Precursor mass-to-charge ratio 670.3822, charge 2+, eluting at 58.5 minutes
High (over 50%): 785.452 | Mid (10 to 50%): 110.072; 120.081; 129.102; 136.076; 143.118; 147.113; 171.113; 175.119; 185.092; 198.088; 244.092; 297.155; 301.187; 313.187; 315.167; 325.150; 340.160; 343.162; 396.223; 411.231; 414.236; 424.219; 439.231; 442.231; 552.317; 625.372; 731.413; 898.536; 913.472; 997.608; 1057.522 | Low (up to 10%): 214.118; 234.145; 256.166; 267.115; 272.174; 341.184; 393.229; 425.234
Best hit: EGGVVLPGNAVISK
Certainty: 90%
Modifications: none
Calculated monoisotopic mass: 1338.7507 Da
Precursor mass error: -0.6 ppm
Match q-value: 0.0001
Organism: Mus musculus
Neutral mass: 1338.750 Da
Order taken from the database: E1-G3, P7-I12
Interpreted peaks:
147.113 y1
234.145 y2
785.452 y8
393.229 y8++
898.536 y9
997.608 y10
244.092 b3
343.162 b4
442.231 b5
129.102 y1-H2O
325.150 b4-H2O
424.219 b5-H2O
315.167 a4
414.236 a5
214.118 internal GGV
256.166 internal GVV
313.187 internal GGVV
340.160 internal PGNA
439.231 internal PGNAV
552.317 internal PGNAVI

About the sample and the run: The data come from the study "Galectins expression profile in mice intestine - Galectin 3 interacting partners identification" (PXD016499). Organism(s): Mus musculus. Conditions of this sample: strain: C57BL/6; material: jejunum enterocytes. The digesting enzyme was trypsin. Fragmentation by HCD.